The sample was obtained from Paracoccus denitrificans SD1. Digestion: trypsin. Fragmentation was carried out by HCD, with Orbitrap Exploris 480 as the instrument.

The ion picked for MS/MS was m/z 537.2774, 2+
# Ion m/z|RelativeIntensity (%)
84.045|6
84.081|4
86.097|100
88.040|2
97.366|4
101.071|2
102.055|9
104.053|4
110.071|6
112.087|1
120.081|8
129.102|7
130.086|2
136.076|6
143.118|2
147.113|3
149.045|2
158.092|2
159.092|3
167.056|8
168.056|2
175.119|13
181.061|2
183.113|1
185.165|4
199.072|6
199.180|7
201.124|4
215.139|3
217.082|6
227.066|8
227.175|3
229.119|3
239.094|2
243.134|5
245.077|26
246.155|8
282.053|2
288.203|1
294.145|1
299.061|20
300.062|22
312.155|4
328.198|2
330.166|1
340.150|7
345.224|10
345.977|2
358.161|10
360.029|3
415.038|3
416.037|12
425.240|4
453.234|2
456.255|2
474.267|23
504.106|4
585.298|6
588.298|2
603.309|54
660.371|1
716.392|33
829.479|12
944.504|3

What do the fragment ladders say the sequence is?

Charge 2+ and m/z 537.2774 put the neutral mass of the precursor at 1072.540 Da.

Reading from the C-terminal end, the y series starts at water plus a proton (19.018):
y1 175.119: +156.101 = R
y2 246.155: +71.036 = A
y3 345.224: +99.069 = V
y4 474.267: +129.043 = E
y5 603.309: +129.042 = E
y6 716.392: +113.083 = L/I
y7 829.479: +113.087 = L/I
y8 944.504: +115.025 = D
Intact peptide (MH+) less the final y ion: 129.04 = E

b series read N-terminus first; origin at a proton (1.007):
b2 245.077: +244.070 = a gap that fits D + E, or M(+15.99) + P (order open)
b3 358.161: +113.084 = L/I

So the match is EDLLEEVAR, and its mass works out to 1072.540 Da. The steps do not tell L from I, so the letters chosen there are not shown by the ladders.

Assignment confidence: 0.99
Peaks accounted for: imm. E-H2O = 84.045; imm. L/I = 86.097; imm. D = 88.040; a1 = 102.055; imm. R-NH3 = 112.087; y1-NH3 = 158.092; y1 = 175.119; int. LL-CO = 199.180; int. DL-CO = 201.124; int. LE-CO = 215.139; a2 = 217.082; b2-H2O = 227.066; int. LL = 227.175; int. DL = 229.119; int. LE = 243.134; b2 = 245.077; y2 = 246.155; y3-NH3 = 328.198; a3 = 330.166; b3-H2O = 340.150; y3 = 345.224; b3 = 358.161; b4-H2O = 453.234; y4-H2O = 456.255; y4 = 474.267; y5-H2O = 585.298; y5 = 603.309; y6 = 716.392; y7 = 829.479; y8 = 944.504